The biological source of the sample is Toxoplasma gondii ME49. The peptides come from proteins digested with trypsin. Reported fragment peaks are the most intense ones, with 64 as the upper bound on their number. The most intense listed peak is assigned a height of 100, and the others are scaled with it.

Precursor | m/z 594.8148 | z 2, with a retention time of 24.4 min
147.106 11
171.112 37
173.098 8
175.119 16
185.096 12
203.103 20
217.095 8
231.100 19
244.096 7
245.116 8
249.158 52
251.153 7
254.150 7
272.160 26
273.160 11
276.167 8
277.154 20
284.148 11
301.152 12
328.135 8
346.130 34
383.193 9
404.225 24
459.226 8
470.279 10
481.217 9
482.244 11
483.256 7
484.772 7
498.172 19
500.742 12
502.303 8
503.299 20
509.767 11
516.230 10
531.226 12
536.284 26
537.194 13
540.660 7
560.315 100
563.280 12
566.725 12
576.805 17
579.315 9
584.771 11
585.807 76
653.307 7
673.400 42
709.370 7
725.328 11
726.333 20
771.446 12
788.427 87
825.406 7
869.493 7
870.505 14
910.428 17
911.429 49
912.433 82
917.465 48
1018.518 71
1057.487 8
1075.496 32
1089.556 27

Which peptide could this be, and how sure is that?
- VATEDIGVQTR - high

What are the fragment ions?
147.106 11 unassigned
171.112 37 b2
173.098 8 unassigned
175.119 16 y1
185.096 12 unassigned
203.103 20 int TE-CO
217.095 8 unassigned
231.100 19 int TE
244.096 7 unassigned
245.116 8 unassigned
249.158 52 unassigned
251.153 7 unassigned
254.150 7 b3-H2O
272.160 26 b3
273.160 11 unassigned
276.167 8 y2
277.154 20 unassigned
284.148 11 unassigned
301.152 12 unassigned
328.135 8 unassigned
346.130 34 unassigned
383.193 9 b4-H2O
404.225 24 y3
459.226 8 unassigned
470.279 10 unassigned
481.217 9 unassigned
482.244 11 unassigned
483.256 7 unassigned
484.772 7 unassigned
498.172 19 unassigned
500.742 12 unassigned
502.303 8 unassigned
503.299 20 y4
509.767 11 y9^2
516.230 10 b5
531.226 12 unassigned
536.284 26 unassigned
537.194 13 unassigned
540.660 7 unassigned
560.315 100 y5
563.280 12 unassigned
566.725 12 unassigned
576.805 17 unassigned
579.315 9 unassigned
584.771 11 unassigned
585.807 76 precursor-H2O^2
653.307 7 unassigned
673.400 42 y6
709.370 7 unassigned
725.328 11 unassigned
726.333 20 unassigned
771.446 12 unassigned
788.427 87 y7
825.406 7 unassigned
869.493 7 unassigned
870.505 14 unassigned
910.428 17 unassigned
911.429 49 unassigned
912.433 82 unassigned
917.465 48 y8
1018.518 71 y9
1057.487 8 unassigned
1075.496 32 unassigned
1089.556 27 y10

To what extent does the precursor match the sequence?
We calculate m/z 594.8146, so the error is +0.4 ppm.